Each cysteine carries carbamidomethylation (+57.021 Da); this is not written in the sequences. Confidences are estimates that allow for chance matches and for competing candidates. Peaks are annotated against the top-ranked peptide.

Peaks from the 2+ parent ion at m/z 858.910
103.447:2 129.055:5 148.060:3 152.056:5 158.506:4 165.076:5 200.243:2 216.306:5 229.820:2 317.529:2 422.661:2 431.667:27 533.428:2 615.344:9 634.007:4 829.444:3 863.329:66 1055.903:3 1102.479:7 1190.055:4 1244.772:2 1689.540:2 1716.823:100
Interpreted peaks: y_5+ at 615.344, y_7+ +VD at 829.444, b_9+ at 1102.479, p+ at 1716.823
Candidates, best first: {"[Acetyl]-SERFPNDVDPIETR": "60%"}

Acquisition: Sample source (organism): Escherichia coli. Digestion protease: trypsin. Mass spectrometer used: Q Exactive Plus. Fragment peaks have been charge-reduced to 1+ wherever their charge could be determined.